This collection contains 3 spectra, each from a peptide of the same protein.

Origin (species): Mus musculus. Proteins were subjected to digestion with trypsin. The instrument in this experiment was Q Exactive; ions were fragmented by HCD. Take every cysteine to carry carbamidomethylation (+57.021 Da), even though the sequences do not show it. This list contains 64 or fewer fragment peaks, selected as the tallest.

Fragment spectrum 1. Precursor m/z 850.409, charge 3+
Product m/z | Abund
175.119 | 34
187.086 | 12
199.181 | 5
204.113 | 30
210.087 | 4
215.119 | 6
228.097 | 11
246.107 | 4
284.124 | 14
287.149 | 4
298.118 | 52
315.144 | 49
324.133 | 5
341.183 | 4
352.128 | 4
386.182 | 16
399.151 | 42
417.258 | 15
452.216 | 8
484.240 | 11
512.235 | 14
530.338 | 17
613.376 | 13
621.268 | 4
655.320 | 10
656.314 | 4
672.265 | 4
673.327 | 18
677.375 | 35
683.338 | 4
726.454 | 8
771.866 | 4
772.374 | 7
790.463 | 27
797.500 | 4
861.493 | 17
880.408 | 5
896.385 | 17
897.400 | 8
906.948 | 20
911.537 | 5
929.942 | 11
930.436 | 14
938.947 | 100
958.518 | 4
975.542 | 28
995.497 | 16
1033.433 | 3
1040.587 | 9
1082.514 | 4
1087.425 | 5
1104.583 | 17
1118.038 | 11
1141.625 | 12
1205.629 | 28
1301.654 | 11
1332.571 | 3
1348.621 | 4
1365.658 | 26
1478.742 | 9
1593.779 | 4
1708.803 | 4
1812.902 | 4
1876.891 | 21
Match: WQASSLPADDLCTENAIM(ox)LK(gg)R (prob. 99%)
Interpreted peaks:
- 175.119: y1
- 228.097: ASS-H2O internal
- 246.107: ASS internal
- 284.124: PAD internal
- 287.149: a2
- 298.118: b2-NH3
- 315.144: b2
- 386.182: b3
- 399.151: PADD internal
- 417.258: y2
- 512.235: PADDL internal
- 530.338: y3
- 613.376: y4-CH4SO
- 655.320: b6-H2O
- 656.314: b6-NH3
- 672.265: PADDLC internal
- 673.327: b6
- 677.375: y4
- 683.338: y10^2
- 790.463: y5
- 797.500: y6-CH4SO
- 861.493: y6
- 906.948: y15-CH4SO^2
- 911.537: y7-CH4SO
- 929.942: y15-H2O^2
- 930.436: y15-NH3^2
- 938.947: y15^2
- 958.518: y7-NH3
- 975.542: y7
- 995.497: y16^2
- 1040.587: y8-CH4SO
- 1082.514: y18^2
- 1104.583: y8
- 1118.038: y19^2
- 1141.625: y9-CH4SO
- 1205.629: y9
- 1301.654: y10-CH4SO
- 1348.621: y10-NH3
- 1365.658: y10
- 1478.742: y11
- 1593.779: y12
- 1708.803: y13
- 1876.891: y15

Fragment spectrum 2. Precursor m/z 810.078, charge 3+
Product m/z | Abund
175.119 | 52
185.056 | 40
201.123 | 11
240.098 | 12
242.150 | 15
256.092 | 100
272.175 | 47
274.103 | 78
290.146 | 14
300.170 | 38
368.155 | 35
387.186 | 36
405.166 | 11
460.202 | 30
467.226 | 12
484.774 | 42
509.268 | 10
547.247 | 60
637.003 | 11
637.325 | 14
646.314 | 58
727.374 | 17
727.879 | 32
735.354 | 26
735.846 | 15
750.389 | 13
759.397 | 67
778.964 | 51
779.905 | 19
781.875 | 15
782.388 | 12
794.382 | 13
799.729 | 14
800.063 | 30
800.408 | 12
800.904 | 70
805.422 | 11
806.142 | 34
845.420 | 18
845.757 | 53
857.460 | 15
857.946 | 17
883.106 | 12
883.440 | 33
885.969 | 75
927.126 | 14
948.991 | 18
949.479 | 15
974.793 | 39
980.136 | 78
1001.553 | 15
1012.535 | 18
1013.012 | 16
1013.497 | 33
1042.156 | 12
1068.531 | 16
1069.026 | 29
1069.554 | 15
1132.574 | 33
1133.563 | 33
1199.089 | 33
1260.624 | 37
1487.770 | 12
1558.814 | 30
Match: DSAIQQQVANLQMK(gg)IVQEDR (prob. 99%)
Interpreted peaks:
- 175.119: y1
- 185.056: b2-H2O
- 256.092: b3-H2O
- 274.103: b3
- 290.146: y2
- 387.186: b4
- 547.247: y4
- 646.314: y5
- 759.397: y6
- 779.905: y12^2
- 883.440: b15-NH3^2
- 948.991: y15-NH3^2
- 1013.012: y16-NH3^2
- 1069.554: y17-NH3^2
- 1132.574: y8
- 1260.624: y9
- 1487.770: y11
- 1558.814: y12

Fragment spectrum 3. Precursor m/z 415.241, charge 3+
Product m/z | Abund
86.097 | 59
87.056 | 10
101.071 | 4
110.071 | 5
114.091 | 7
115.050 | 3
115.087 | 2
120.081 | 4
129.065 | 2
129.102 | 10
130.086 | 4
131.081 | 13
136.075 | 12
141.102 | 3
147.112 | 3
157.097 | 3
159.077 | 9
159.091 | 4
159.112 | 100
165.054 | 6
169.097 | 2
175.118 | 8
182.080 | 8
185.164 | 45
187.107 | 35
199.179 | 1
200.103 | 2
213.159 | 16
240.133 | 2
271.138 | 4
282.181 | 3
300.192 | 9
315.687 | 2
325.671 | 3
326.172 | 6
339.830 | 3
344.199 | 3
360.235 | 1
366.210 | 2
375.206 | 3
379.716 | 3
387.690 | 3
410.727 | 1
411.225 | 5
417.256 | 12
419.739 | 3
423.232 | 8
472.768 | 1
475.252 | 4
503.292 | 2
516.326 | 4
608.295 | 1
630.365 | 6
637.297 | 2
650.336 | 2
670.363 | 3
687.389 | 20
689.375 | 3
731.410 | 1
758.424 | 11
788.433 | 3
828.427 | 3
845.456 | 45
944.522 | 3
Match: SVLVSAGNVK(gg)R (prob. 99%)
Interpreted peaks:
- 86.097: imm L/I
- 87.056: imm N
- 101.071: AG-CO internal
- 129.065: AG internal
- 131.081: SA-CO internal
- 159.077: SA internal
- 159.112: a2
- 169.097: b2-H2O
- 175.118: y1
- 185.164: VL-CO internal
- 187.107: b2
- 213.159: VL internal
- 271.138: GNV internal
- 282.181: b3-H2O
- 300.192: b3
- 315.687: y4^2
- 344.199: y5^2
- 379.716: y6^2
- 417.256: y2
- 423.232: y7^2
- 472.768: y8^2
- 516.326: y3
- 630.365: y4
- 670.363: y5-NH3
- 687.389: y5
- 758.424: y6
- 828.427: y7-NH3
- 845.456: y7
- 944.522: y8

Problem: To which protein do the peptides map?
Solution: Cytoplasmic dynein 1 heavy chain 1 (Dync1h1, Q9JHU4).